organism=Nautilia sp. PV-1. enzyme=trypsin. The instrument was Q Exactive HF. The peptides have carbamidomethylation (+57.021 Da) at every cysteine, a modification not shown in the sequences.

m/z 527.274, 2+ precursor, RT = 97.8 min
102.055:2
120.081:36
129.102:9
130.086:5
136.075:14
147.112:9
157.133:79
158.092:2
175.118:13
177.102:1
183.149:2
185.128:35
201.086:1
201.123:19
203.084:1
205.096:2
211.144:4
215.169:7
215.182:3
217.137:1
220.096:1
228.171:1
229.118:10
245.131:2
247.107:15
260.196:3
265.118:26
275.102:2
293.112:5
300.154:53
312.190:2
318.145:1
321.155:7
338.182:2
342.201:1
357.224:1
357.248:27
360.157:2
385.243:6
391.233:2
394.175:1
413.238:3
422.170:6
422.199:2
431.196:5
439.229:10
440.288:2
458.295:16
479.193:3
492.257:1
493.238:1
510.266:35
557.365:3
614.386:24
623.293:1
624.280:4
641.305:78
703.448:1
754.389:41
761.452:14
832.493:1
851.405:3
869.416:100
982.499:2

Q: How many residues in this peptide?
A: 9 residues in total.

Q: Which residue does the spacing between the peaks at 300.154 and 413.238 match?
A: The gap comes to 113.084. The residue that fits is leucine or isoleucine (L/I), residue mass 113.084.

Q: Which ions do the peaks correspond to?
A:
y1 +R: 175.118
y2 +Y: 338.182
y3 +T: 439.229
y4 +A: 510.266
y5 +M: 641.305
y5 2+: 321.155
y6 +I: 754.389
y7 +D: 869.416
y8 +L: 982.499
b2 +AL: 185.128
b3 +D: 300.154
b4 +I: 413.238
y1-NH3: 158.092
y3-NH3: 422.199
y4-H2O: 492.257
y4-NH3: 493.238
y5-H2O: 623.293
y5-NH3: 624.280
y7-H2O: 851.405
a2: 157.133
a4: 385.243
LD-CO internal: 201.123
MA internal: 203.084
IM-CO internal: 217.137
LD internal: 229.118
IM internal: 245.131
TY-H2O internal: 247.107
TY internal: 265.118
LDI internal: 342.201
DIM internal: 360.157
DIMA internal: 431.196
immonium Y: 136.075

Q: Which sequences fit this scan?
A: ALDIMATYR
Probability: 0.99
Likely co-fragmented peptide: EYFGVTPLK, 2+, precursor 527.28. Ions: y1 147.112, y2 260.196, b2 293.112, y3 357.248, y4 458.295, y5 557.365, y6 614.386, y7 761.452